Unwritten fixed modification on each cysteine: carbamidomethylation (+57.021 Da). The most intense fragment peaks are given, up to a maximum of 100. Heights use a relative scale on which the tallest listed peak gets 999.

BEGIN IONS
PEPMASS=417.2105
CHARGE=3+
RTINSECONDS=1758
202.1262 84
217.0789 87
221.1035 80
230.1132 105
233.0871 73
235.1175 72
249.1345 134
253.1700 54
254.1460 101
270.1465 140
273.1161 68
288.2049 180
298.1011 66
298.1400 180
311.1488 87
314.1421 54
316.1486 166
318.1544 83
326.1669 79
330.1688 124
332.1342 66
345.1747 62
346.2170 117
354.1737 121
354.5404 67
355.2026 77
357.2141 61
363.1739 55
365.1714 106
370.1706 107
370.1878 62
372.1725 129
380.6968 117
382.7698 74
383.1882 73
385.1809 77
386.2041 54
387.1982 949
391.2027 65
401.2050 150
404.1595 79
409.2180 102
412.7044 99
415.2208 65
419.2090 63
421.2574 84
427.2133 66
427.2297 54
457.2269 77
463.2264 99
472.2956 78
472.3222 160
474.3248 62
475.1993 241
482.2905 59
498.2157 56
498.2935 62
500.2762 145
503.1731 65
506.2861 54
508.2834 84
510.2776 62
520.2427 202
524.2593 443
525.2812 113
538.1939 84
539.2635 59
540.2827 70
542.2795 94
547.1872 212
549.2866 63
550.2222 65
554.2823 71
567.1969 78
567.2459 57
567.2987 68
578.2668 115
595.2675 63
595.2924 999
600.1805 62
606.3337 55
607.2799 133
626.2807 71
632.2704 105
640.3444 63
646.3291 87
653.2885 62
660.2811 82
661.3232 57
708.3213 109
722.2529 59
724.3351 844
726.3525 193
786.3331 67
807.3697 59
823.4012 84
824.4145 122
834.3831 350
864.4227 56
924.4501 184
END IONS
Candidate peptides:
1. PIDTVEAHPDR: 0.99
Molecular formula: C53H84N16O19 | Mass error: -0.2 ppm | Intensity explained: 37% | Cleavages seen: 7 of 10 | Source protein: Bifunctional protein PutA (putA, A0A0H3C5Q1) | Residues: 486-496 | Protein's organism: Caulobacter vibrioides | Measured neutral mass: 1248.610 Da | Peptide ends: one end was not made by the enzyme | Stretches of unproven order: P1-I2, P9-R11
Assigned peaks: 387.1982 (y3), 524.2593 (y4), 595.2924 (y5), 724.3351 (y6), 823.4012 (y7), 924.4501 (y8), 520.2427 (y9^2), 326.1669 (b3), 427.2133 (b4), 273.1161 (y2-NH3), 370.1706 (y3-NH3), 578.2668 (y5-NH3), 298.1400 (DTV-H2O internal), 316.1486 (DTV internal)

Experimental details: Species sampled: Caulobacter vibrioides NA1000. The sample: strain: NA1000; material: whole cells. For digestion, trypsin was used. The data come from timsTOF Pro.